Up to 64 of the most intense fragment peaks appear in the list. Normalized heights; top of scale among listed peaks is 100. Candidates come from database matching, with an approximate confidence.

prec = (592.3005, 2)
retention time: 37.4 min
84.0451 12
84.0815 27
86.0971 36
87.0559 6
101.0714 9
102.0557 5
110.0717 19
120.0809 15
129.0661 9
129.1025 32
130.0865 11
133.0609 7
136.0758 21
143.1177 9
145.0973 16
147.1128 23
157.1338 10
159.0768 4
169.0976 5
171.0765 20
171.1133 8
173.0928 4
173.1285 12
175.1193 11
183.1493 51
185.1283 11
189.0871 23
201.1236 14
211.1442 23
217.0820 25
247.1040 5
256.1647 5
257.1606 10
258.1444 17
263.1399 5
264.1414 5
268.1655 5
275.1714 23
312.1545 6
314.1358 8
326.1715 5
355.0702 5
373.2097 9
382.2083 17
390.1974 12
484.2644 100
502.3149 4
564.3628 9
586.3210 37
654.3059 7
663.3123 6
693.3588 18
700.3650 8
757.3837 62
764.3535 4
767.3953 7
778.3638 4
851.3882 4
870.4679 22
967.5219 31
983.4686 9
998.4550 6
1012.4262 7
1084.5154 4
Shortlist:
1. TDPLGNPVDQK - 0.99
Modifications: none
Elemental formula: C50H82N14O19
Backbone bonds with an ion: 8 of 10
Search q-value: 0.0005
Order not fixed by the main ion series: T1-D2, P7-V8
Explained peaks:
84.0451 12 [imm(Q-NH3)]
84.0815 27 [imm(K-NH3)]
86.0971 36 [imm(L/I)]
87.0559 6 [imm(N)]
101.0714 9 [imm(Q)]
102.0557 5 [?]
110.0717 19 [?]
120.0809 15 [?]
129.0661 9 [?]
129.1025 32 [y_1-H2O]
130.0865 11 [y_1-NH3]
133.0609 7 [?]
136.0758 21 [?]
143.1177 9 [internal LG-CO]
145.0973 16 [?]
147.1128 23 [y_1]
157.1338 10 [?]
159.0768 4 [?]
169.0976 5 [?]
171.0765 20 [?]
171.1133 8 [internal LG]
173.0928 4 [?]
173.1285 12 [?]
175.1193 11 [?]
183.1493 51 [internal PL-CO]
185.1283 11 [?]
189.0871 23 [a_2]
201.1236 14 [?]
211.1442 23 [internal PL]
217.0820 25 [b_2]
247.1040 5 [?]
256.1647 5 [?]
257.1606 10 [y_2-H2O]
258.1444 17 [y_2-NH3]
263.1399 5 [?]
264.1414 5 [?]
268.1655 5 [internal PLG]
275.1714 23 [y_2]
312.1545 6 [internal PVD]
314.1358 8 [b_3]
326.1715 5 [internal DPL]
355.0702 5 [?]
373.2097 9 [?]
382.2083 17 [internal PLGN]
390.1974 12 [y_3]
484.2644 100 [y_9++]
502.3149 4 [?]
564.3628 9 [?]
586.3210 37 [y_5]
654.3059 7 [?]
663.3123 6 [?]
693.3588 18 [?]
700.3650 8 [y_6]
757.3837 62 [y_7]
764.3535 4 [?]
767.3953 7 [?]
778.3638 4 [?]
851.3882 4 [?]
870.4679 22 [y_8]
967.5219 31 [y_9]
983.4686 9 [?]
998.4550 6 [?]
1012.4262 7 [?]
1084.5154 4 [?]

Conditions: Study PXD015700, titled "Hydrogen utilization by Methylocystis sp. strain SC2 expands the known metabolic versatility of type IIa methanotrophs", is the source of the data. Sample: Methylocystis hydrogenophila. Conditions of this sample: strain: SC2; material: cells. Cleaved with trypsin. Data acquired on Q Exactive.